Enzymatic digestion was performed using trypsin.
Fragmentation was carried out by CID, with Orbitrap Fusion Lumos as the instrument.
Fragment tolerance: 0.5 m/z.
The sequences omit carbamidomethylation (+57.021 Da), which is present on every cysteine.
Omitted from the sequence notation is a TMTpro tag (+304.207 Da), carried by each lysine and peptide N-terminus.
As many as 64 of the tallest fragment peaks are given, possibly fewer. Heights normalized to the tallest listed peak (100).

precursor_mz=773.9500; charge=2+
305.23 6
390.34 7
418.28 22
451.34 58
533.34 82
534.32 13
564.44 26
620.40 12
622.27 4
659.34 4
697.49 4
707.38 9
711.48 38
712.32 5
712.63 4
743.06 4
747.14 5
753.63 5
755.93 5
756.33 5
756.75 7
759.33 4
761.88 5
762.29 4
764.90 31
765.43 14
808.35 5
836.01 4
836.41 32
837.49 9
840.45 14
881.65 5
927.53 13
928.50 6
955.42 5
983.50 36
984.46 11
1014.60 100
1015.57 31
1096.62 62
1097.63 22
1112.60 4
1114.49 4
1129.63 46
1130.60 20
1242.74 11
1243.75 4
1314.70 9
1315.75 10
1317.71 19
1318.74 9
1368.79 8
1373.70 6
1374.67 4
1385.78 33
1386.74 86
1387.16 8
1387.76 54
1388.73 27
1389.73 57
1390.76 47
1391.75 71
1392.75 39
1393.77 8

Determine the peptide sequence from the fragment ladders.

The 2+ precursor at m/z 773.9500 corresponds to a neutral mass of 1545.885 Da.

Start at 19.018 (water plus a proton) and follow the y series from the C-terminus:
y1 451.34: +432.32 = K(+304.21)
y2 564.44: +113.10 = L/I
y3 711.48: +147.04 = F
y4 840.45: +128.97 = E
y5 927.53: +87.08 = S
y6 1014.60: +87.07 = S
y7 1129.63: +115.03 = D
Mass difference, last y ion to MH+: 417.26 = L/I with the terminal +304.21

Series: b; read from: N-terminus; start: a proton (1.007):
b1 418.28: +417.27 = L/I with the terminal +304.21
b2 533.34: +115.06 = D
b3 620.40: +87.06 = S
b4 707.38: +86.98 = S
b5 836.41: +129.03 = E
b6 983.50: +147.09 = F
b7 1096.62: +113.12 = L/I
What is left from the last b ion to MH+ less water: 432.26 = K(+304.21)

The peptide comes out as LDSSEFLK, calculated mass 1545.890 Da. The masses do not tell L from I, so that choice is not read from the ladders.

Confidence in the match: near certain
Ions assigned: 390.34 = a1 | 418.28 = b1 | 451.34 = y1 | 533.34 = b2 | 534.32 = b2 isotope | 564.44 = y2 | 620.40 = b3 | 707.38 = b4 | 711.48 = y3 | 712.32 = y3 isotope | 764.90 = prec-H2O++ | 836.41 = b5 | 837.49 = b5 isotope | 840.45 = y4 | 927.53 = y5 | 928.50 = y5 isotope | 983.50 = b6 | 984.46 = b6 isotope | 1014.60 = y6 | 1015.57 = y6 isotope | 1096.62 = b7 | 1097.63 = b7 isotope | 1112.60 = y7-NH3 | 1129.63 = y7 | 1130.60 = y7 isotope